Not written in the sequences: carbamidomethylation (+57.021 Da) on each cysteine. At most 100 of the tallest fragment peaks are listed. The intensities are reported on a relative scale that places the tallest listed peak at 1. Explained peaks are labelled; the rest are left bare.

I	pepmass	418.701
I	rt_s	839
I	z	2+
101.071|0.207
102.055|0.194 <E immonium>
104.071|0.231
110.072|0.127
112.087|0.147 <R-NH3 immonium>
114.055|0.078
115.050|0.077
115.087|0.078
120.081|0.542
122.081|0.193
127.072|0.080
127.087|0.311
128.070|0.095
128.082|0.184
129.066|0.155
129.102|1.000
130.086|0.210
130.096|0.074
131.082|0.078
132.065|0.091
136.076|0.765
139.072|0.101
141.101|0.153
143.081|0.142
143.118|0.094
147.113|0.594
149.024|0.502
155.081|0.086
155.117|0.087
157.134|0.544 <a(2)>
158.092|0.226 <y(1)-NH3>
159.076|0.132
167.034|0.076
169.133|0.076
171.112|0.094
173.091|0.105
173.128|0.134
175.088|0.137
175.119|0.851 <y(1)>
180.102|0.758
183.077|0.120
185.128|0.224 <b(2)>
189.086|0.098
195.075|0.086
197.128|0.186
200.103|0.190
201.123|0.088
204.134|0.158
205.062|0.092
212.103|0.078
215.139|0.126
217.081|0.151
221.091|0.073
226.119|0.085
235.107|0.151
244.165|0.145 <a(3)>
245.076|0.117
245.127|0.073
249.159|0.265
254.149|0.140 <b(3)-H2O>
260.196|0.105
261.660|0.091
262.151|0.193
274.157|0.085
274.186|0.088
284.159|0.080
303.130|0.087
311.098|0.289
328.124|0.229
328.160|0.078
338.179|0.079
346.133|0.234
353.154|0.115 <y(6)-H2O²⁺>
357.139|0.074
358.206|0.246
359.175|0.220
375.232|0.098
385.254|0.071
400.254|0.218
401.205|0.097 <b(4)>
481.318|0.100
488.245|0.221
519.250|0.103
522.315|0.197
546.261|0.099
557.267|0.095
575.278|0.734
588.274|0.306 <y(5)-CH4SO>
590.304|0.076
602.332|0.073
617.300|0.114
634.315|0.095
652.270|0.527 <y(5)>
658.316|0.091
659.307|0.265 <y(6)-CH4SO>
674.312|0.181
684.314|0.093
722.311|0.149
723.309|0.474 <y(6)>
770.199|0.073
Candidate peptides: {"IASEM[+15.9949]NR": "probable, 95%"}
Mods: oxidation on M5 | Calculated monoisotopic mass: 835.3858 Da | Intensity explained: 22% | Backbone bonds with an ion: 4 of 6 | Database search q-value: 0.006 | Measured neutral mass: 835.387 Da

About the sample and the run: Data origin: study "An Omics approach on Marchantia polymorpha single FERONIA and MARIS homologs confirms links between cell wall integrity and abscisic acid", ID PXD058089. The sample was obtained from Marchantia polymorpha. Recorded for this sample: run type: fraction series; material: thallus with rhizoids; pooled conditions: Tak-1, Tak-2, Mpfer-1, Mpmri-1; extract: strong cation exchange fractionation; fraction: SCX fraction 6. Cleaved with trypsin. Instrument: Q Exactive Plus; fragmentation: HCD.